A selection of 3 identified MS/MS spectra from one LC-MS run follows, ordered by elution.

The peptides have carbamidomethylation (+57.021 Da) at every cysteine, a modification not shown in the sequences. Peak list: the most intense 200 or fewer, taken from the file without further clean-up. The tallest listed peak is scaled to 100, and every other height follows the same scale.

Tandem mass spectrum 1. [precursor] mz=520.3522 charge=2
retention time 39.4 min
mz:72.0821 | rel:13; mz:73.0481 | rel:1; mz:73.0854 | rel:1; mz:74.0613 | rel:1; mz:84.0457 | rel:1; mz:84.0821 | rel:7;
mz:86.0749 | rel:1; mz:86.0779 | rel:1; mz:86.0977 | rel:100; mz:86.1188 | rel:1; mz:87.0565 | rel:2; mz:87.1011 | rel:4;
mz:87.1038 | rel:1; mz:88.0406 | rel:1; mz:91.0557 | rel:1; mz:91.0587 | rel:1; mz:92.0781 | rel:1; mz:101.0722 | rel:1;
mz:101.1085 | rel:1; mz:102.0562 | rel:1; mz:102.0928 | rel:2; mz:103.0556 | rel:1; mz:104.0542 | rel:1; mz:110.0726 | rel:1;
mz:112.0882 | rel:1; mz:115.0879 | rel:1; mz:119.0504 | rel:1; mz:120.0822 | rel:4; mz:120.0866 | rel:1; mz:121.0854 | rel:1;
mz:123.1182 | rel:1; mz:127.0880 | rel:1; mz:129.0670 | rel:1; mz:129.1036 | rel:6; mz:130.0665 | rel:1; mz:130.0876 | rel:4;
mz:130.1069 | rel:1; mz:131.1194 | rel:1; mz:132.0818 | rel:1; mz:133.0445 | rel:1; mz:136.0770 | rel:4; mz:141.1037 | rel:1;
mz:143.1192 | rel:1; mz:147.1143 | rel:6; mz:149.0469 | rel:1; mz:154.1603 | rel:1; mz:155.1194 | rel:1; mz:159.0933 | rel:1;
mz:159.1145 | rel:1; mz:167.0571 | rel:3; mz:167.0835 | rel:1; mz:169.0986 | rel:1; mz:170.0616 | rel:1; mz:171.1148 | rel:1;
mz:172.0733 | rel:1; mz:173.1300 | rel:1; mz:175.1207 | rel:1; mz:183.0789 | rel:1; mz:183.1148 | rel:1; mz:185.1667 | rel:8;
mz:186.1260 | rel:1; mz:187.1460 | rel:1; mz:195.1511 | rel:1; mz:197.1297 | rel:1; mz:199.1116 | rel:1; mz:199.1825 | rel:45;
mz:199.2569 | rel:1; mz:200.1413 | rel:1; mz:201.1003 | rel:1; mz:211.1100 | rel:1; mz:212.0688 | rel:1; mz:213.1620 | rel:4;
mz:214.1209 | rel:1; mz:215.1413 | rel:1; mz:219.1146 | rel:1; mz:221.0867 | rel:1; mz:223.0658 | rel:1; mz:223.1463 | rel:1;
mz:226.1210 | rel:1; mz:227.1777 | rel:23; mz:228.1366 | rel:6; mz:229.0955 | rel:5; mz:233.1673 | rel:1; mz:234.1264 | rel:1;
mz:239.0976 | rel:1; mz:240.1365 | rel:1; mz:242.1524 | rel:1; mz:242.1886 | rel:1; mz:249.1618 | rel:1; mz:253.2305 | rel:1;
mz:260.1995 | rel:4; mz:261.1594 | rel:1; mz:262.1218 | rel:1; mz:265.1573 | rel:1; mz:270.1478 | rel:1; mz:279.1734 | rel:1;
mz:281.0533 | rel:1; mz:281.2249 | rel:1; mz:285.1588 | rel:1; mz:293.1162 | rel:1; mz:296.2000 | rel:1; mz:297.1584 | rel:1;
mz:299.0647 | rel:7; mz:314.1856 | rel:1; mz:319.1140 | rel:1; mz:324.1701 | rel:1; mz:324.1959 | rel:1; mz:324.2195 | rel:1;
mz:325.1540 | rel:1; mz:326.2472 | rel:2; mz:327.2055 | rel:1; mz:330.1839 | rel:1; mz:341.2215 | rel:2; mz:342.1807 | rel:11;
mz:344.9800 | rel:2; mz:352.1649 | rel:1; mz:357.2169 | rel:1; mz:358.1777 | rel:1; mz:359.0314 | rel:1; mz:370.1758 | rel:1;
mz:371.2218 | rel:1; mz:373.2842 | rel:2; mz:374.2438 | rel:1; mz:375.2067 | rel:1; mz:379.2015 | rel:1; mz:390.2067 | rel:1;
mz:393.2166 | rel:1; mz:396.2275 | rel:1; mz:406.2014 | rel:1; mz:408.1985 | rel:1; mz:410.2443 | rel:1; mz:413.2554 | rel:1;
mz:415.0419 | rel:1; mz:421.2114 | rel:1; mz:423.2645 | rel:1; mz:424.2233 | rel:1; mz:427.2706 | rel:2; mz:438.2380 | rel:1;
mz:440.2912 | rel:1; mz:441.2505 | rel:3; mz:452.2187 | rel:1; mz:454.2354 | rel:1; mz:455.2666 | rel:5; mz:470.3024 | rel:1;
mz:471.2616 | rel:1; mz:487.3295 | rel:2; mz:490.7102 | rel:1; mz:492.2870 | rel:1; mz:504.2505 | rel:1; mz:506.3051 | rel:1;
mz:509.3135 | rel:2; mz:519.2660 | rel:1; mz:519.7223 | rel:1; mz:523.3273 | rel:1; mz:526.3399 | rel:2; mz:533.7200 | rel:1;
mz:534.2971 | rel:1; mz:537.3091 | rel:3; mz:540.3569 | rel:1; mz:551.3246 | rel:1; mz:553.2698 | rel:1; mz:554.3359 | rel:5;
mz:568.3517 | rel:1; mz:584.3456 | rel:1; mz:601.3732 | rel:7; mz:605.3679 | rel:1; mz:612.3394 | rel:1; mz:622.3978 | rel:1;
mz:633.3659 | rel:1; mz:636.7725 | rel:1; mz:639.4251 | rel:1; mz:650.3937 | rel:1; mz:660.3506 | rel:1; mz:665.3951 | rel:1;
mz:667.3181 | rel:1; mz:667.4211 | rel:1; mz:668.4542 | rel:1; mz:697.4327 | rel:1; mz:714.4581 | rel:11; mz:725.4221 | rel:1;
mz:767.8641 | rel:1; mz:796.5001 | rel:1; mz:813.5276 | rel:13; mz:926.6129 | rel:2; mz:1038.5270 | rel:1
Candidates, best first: {"LLVLNNLIK": "90%"}
Elemental formula: C49H90N12O12
Share of listed intensity explained: 76%
Stretches of unproven order: none
Fragment assignments:
imm. V 72.0821
imm. V iso1 73.0854
imm. K-NH3 84.0821
imm. L/I 86.0977
imm. N 87.0565
imm. L/I iso1 87.1011
imm. K 101.1085
y(1)-H2O 129.1036
y(1)-NH3 130.0876
y(1)-H2O iso1 130.1069
y(1) 147.1143
int LV-CO 185.1667
a(2) 199.1825
int LN-CO 200.1413
int NN-CO 201.1003
int LV 213.1620
b(2) 227.1777
int LN 228.1366
int NN 229.0955
y(2)-H2O 242.1886
y(2) 260.1995
b(3) 326.2472
int VLN 327.2055
int NLI 341.2215
int LNN 342.1807
y(3) 373.2842
int LVLN 440.2912
int VLNN 441.2505
int LNNL 455.2666
y(4)-NH3 470.3024
y(4) 487.3295
y(5)-NH3 584.3456
y(5) 601.3732
a(6) 639.4251
b(6)-NH3 650.3937
b(6) 667.4211
y(6)-NH3 697.4327
y(6) 714.4581
y(7)-NH3 796.5001
y(7) 813.5276
y(8) 926.6129

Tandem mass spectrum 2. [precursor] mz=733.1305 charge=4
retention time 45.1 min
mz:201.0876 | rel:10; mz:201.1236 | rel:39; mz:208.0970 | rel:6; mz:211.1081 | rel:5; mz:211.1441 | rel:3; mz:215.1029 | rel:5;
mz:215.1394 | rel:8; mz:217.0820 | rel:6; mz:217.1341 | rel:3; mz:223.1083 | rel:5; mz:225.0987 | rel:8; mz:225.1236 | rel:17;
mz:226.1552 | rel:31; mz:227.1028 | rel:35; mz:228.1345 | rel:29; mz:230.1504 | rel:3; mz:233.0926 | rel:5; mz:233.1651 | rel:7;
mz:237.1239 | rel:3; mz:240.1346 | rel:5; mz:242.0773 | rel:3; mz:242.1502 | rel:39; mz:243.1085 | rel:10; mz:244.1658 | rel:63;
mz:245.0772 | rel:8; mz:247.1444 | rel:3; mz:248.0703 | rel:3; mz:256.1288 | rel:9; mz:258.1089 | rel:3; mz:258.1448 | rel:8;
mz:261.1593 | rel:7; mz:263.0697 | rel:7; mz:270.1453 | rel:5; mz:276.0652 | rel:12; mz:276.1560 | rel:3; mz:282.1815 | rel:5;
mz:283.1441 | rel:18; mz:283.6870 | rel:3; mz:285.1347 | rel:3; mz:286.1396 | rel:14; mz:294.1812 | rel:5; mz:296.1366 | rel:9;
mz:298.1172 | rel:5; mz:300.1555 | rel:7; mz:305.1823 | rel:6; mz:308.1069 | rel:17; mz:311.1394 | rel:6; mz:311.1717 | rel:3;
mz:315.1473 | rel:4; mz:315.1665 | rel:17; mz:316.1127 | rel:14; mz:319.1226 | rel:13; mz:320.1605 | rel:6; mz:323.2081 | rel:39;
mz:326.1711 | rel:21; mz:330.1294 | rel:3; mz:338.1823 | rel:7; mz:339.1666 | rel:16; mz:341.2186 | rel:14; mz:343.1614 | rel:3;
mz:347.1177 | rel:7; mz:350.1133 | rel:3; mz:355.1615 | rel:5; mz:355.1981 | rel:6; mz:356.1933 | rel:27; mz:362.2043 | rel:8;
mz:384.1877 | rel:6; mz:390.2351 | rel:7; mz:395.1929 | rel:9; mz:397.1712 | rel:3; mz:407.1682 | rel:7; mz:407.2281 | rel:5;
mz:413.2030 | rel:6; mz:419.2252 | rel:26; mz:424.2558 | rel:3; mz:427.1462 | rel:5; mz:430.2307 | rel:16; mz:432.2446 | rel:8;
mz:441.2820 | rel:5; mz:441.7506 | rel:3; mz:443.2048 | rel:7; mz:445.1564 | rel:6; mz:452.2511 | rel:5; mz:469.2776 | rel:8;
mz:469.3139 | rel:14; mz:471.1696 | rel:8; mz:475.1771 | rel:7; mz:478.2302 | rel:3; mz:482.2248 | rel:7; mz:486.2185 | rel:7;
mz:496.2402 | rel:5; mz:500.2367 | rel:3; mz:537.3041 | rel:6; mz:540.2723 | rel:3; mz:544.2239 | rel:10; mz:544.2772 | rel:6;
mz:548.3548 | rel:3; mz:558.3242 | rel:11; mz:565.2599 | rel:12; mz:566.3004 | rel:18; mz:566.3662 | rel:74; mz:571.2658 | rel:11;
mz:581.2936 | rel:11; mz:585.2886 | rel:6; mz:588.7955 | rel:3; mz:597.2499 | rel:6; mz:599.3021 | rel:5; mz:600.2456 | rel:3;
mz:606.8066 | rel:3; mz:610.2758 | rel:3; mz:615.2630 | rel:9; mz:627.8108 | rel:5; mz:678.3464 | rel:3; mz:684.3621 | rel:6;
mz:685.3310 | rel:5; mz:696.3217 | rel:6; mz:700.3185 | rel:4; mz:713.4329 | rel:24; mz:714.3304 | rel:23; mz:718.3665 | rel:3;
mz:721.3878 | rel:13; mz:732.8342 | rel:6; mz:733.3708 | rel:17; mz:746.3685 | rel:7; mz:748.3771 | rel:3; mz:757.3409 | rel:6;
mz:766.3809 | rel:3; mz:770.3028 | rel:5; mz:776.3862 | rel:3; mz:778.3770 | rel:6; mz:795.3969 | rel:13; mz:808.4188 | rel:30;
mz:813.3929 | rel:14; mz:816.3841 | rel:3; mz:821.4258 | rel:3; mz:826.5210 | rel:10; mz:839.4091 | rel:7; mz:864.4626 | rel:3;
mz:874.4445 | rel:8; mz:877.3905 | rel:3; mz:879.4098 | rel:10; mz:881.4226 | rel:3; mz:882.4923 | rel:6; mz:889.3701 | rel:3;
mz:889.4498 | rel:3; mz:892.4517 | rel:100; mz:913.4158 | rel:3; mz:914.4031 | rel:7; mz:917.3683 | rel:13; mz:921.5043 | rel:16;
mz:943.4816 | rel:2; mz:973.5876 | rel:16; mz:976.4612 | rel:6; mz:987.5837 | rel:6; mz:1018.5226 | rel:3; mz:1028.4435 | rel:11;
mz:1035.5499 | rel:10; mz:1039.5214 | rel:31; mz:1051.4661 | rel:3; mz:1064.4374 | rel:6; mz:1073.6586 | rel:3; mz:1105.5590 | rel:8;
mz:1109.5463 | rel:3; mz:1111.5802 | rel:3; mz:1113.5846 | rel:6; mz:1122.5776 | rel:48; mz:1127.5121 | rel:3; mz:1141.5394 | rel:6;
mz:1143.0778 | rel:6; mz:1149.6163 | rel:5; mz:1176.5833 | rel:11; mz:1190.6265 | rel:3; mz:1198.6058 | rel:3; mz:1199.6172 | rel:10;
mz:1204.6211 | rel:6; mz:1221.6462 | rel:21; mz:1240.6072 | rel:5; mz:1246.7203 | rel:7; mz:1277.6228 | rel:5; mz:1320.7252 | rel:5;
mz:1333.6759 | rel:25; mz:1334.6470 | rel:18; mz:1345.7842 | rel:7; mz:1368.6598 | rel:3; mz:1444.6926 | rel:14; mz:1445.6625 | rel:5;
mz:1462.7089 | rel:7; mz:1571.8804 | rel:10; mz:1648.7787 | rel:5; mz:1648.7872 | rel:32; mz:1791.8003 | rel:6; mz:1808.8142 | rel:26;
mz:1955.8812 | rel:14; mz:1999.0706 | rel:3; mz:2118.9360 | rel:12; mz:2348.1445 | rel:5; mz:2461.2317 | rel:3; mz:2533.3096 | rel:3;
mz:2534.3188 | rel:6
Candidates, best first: {"IQNLLNNSLHSIM[+15.9949]DVVSNLSYKGEPK": "90%"}
Elemental formula: C127H209N35O42S
Share of listed intensity explained: 23%
Stretches of unproven order: I1-Q2, N6-S8, L9-D14, G23-E24, P25-K26
Fragment assignments:
b(2)-NH3 225.1236
y(2)-H2O 226.1552
b(2) 242.1502
y(2) 244.1658
y(7)(3+) 270.1453
int NSL 315.1665
b(3)-H2O 338.1823
b(3)-NH3 339.1666
int NLL 341.2186
y(3)-H2O 355.1981
b(3) 356.1933
y(4)-NH3 413.2030
y(4) 430.2307
a(4) 441.2820
b(4)-NH3 452.2511
b(4) 469.2776
int NLSY 478.2302
y(5) 558.3242
y(18)(3+) 678.3464
y(6) 721.3878
y(7) 808.4188
y(8) 921.5043
y(9)-NH3 1018.5226
y(9) 1035.5499
y(10)-NH3 1105.5590
y(10) 1122.5776
y(11)-NH3 1204.6211
y(11) 1221.6462
y(12) 1320.7252
y(21) 2348.1445
y(22) 2461.2317

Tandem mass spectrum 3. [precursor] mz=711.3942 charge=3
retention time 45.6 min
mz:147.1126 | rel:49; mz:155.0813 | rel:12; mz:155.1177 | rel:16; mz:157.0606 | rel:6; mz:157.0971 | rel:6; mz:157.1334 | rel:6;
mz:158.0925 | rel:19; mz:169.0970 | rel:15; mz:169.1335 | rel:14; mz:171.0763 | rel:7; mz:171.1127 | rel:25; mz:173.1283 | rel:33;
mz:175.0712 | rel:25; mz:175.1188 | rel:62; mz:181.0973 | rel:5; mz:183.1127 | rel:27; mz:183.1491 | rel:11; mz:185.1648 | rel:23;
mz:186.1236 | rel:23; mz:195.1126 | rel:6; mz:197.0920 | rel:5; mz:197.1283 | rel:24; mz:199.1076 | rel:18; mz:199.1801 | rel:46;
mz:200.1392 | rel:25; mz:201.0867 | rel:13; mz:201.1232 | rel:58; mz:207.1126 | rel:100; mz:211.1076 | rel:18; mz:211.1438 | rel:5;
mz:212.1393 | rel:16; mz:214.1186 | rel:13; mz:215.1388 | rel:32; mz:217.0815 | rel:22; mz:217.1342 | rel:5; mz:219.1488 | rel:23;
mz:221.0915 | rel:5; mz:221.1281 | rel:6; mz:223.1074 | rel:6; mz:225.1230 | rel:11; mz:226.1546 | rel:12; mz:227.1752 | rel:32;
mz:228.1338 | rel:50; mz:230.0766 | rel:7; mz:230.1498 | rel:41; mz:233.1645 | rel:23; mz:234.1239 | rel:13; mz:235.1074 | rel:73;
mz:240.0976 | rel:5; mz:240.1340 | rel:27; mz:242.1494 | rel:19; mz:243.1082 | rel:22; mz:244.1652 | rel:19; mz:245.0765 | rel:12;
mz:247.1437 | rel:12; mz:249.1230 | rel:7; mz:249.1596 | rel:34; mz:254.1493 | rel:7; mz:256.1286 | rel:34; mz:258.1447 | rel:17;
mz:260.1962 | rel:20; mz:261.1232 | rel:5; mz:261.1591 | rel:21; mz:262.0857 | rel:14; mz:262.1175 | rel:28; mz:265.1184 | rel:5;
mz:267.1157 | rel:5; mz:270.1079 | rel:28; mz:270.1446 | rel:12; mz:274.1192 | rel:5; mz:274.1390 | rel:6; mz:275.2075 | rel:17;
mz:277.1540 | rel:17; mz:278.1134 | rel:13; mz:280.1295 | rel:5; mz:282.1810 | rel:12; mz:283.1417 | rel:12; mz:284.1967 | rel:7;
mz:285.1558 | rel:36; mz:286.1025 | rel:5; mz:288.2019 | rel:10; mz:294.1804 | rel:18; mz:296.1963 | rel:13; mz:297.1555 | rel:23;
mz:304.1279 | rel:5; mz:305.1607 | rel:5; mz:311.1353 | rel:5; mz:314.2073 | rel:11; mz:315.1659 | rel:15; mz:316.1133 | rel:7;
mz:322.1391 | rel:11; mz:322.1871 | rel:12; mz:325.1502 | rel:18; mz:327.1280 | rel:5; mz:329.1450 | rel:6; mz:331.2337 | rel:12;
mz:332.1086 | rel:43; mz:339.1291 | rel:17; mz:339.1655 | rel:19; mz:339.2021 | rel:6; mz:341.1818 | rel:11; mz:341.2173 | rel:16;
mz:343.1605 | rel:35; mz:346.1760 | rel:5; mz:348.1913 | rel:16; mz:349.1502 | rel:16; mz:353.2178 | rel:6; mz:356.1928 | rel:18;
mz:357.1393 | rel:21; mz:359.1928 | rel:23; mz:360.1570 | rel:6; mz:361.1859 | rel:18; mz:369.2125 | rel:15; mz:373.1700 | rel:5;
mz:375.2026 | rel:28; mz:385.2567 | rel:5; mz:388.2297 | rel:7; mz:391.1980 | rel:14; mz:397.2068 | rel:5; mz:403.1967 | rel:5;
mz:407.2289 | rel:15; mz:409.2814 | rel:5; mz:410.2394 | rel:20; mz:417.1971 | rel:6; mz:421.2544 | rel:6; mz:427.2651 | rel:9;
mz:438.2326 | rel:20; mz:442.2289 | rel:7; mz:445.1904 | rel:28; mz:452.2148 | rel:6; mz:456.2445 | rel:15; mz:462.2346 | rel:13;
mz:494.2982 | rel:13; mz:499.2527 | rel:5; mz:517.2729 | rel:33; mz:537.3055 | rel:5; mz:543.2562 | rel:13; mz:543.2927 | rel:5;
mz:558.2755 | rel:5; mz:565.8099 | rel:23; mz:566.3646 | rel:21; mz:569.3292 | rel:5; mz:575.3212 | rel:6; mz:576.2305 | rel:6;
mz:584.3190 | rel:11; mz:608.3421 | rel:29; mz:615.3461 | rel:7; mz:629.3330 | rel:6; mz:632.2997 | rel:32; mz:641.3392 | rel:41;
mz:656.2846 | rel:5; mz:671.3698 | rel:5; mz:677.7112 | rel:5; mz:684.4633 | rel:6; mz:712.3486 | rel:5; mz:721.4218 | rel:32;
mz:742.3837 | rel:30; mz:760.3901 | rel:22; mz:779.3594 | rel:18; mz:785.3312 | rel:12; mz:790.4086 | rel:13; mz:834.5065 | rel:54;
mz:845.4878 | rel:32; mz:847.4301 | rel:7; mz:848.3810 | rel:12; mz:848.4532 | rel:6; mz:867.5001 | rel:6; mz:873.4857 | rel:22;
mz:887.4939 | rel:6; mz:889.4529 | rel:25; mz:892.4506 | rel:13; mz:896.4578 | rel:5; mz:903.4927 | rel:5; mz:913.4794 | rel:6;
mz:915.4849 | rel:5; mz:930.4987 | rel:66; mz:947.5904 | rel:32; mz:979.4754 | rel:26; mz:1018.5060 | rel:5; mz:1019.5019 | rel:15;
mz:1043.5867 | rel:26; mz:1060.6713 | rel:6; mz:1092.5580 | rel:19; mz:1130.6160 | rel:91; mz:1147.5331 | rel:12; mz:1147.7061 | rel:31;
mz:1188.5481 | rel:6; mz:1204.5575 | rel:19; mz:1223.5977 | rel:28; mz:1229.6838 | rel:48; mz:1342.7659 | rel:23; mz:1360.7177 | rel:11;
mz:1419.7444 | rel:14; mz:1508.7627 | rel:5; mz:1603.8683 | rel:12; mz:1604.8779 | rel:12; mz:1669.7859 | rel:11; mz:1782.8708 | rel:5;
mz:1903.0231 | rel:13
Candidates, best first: {"TKEAVNFLVSLGLKDEVNR": "99%"}
Elemental formula: C94H158N26O30
Share of listed intensity explained: 25%
Stretches of unproven order: A4-V5, N6-F7, V17-N18
Fragment assignments:
y(1)-NH3 158.0925
y(1) 175.1188
b(2)-H2O 212.1393
b(2) 230.1498
int SLG-H2O 240.1340
int SLG 258.1447
int LGL 284.1967
int AVN 285.1558
int EVN-H2O 325.1502
b(3)-H2O 341.1818
int EVN 343.1605
b(3) 359.1928
int VNF 361.1859
int KDE 373.1700
int NFL 375.2026
y(3) 388.2297
y(4) 517.2729
y(10)(2+) 565.8099
y(11)(2+) 615.3461
y(5) 632.2997
y(18)(3+) 677.7112
y(6)-H2O 742.3837
y(6) 760.3901
b(7) 790.4086
y(7) 873.4857
y(16)(2+) 887.4939
b(8) 903.4927
y(8)-NH3 913.4794
y(8) 930.4987
y(9) 1043.5867
y(10) 1130.6160
y(11) 1229.6838
y(12) 1342.7659
y(14) 1603.8683
y(14) iso1 1604.8779
y(17) 1903.0231

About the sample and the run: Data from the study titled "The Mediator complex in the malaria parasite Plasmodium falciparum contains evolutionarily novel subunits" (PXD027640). In terms of species, the sample is from Plasmodium falciparum 3D7. The study asks whether Plasmodium falciparum has a Mediator complex. It identifies interaction partners of the conserved Mediator subunit PfMed31 by co-immunoprecipitation of HA-tagged PfMed31 from parasites, followed by mass spectrometry. Only one pull-down run is deposited. Conditions of this sample: strain: 3D7; genotype: PfMed31 HA-tagged; treatment: bait: PfMed31-HA. The digesting enzyme was trypsin. Spectrometer: Q Exactive.